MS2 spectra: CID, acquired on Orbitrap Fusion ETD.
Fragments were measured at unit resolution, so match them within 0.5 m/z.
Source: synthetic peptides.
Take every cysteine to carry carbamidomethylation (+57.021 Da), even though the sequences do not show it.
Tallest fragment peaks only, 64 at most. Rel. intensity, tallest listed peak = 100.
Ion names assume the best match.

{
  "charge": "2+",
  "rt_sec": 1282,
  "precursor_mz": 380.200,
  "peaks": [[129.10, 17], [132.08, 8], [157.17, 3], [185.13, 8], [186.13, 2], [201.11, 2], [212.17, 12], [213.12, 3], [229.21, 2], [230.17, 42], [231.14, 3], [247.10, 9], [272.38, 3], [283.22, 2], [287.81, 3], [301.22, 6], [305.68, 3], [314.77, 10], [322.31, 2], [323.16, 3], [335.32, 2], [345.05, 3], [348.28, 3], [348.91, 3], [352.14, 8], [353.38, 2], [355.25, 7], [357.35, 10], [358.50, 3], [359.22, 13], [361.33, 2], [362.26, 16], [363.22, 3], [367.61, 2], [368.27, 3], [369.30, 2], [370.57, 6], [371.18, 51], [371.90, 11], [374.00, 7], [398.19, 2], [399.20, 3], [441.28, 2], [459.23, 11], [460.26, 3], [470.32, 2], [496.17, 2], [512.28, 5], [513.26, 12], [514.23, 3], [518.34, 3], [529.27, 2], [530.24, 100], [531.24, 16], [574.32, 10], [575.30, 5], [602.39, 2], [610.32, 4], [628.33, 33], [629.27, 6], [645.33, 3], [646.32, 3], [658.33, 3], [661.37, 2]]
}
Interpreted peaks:
y5: 530.24
precursor-H2O 2+: 371.18
b2: 230.17
b6: 628.33
y3: 362.26
y5 iso1: 531.24
b2-H2O: 212.17
b5: 513.26
y4: 459.23
b6 2+: 314.77
y2: 247.10
y1: 132.08
b3: 301.22
b6 iso1: 629.27
y5-H2O: 512.28
b6-H2O: 610.32
b5 iso1: 514.23
y6: 658.33
y4 iso1: 460.26
y3 iso1: 363.22
b3-H2O: 283.22
b4: 398.19
y4-H2O: 441.28
Rank 1: TKAPDDL
Certainty: 99%
Could also be: none in contention
Mods: none
Monoisotopic mass: 758.3810 Da
Matched intensity: 67%
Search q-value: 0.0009
Observed mass: 758.385 Da
Cleavage: one end was not made by the enzyme